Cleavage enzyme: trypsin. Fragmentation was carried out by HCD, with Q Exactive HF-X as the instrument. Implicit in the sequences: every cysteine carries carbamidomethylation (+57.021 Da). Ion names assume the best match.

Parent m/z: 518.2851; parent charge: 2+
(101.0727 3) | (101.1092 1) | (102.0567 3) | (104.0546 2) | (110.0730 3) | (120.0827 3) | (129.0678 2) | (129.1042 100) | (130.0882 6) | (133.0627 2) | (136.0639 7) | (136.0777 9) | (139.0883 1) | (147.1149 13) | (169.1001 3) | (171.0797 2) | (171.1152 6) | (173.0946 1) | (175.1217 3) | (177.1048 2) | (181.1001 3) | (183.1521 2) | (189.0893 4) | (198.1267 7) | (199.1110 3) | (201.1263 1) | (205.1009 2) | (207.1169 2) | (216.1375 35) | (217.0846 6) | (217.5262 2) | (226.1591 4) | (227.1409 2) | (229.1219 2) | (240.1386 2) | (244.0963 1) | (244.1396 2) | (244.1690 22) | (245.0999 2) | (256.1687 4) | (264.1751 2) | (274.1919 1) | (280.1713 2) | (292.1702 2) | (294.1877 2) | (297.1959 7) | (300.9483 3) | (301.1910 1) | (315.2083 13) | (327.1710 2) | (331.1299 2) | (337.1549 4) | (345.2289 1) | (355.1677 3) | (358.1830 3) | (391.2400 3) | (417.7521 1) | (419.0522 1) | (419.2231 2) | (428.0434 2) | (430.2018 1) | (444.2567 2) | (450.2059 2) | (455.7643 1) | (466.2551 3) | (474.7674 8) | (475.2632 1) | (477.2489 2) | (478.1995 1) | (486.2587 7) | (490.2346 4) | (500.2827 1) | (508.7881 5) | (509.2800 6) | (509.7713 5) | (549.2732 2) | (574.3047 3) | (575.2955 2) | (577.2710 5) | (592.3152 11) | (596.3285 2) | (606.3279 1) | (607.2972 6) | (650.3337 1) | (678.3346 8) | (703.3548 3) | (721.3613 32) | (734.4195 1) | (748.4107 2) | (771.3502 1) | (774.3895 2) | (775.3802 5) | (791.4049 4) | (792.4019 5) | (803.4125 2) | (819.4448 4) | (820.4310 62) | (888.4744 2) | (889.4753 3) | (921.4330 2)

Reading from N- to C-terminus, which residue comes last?
Lysine, i.e. K.

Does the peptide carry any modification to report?
No, there is none to report.

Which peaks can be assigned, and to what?
147.11: y1
244.17: y2
391.24: y3
592.32: y5
721.36: y6
820.43: y7
474.77: y8^2
216.14: b2
315.21: b3
792.40: b7
129.10: y1-H2O
130.09: y1-NH3
226.16: y2-H2O
227.14: y2-NH3
574.30: y5-H2O
575.30: y5-NH3
703.35: y6-H2O
803.41: y7-NH3
466.26: y8-NH3^2
198.13: b2-H2O
199.11: b2-NH3
297.20: b3-H2O
774.39: b7-H2O
775.38: b7-NH3
509.28: p-H2O^2
509.77: p-NH3^2
189.09: internal ES-CO
201.13: internal VE-CO
217.08: internal ES
229.12: internal VE
331.13: internal ESN
430.20: internal VESN
478.20: internal ESNF
101.11: imm. K
102.06: imm. E
120.08: imm. F

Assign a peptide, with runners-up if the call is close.
  SKVESNFPK	99%